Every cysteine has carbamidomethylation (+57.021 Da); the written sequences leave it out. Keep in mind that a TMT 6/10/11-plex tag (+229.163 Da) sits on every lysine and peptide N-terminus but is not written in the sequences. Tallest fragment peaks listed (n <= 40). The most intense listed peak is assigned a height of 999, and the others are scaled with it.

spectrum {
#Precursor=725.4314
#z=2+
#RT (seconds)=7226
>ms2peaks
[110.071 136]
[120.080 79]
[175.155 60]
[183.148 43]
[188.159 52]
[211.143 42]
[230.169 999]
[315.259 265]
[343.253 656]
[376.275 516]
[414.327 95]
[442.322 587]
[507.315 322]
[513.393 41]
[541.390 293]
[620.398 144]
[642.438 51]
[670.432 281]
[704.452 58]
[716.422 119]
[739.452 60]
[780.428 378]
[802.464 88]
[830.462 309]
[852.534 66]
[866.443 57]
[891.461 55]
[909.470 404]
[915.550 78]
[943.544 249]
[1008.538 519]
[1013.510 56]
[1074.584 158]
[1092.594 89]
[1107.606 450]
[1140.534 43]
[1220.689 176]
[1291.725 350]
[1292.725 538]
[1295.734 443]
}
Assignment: LVVECIMK
Reliability: secure, 99%
Next best: none found
Formula: C59[13C]8H118N12[15N]2O16S2
Precursor error: -1.3 ppm
Backbone bonds with an ion: 7 of 7
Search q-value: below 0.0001
From protein: Cytosolic fatty-acid binding proteins domain-containing protein (FABP4, A0ABI7W7X0)
Residues: 114-121
Measured neutral mass: 1448.848 Da
Order not shown by the fragments: none
Peaks accounted for: whole tag 230.169 | a1+ 315.259 | b1+ 343.253 | y1+ 376.275 | a2+ 414.327 | b2+ 442.322 | y2+ 507.315 | a3+ 513.393 | b3+ 541.390 | y3+ 620.398 | a4+ 642.438 | b4+ 670.432 | precursor-H2O++ 716.422 | y4+ 780.428 | a5+ 802.464 | b5+ 830.462 | y5-H2O+ 891.461 | y5+ 909.470 | a6+ 915.550 | b6+ 943.544 | y6+ 1008.538 | b7+ 1074.584 | y7+ 1107.606

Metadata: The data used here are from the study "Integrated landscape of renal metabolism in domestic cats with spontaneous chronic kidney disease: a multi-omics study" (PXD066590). This one is from Felis catus. Experimental condition: material: kidney cortex. Protease used: trypsin. Run on Orbitrap Fusion Lumos.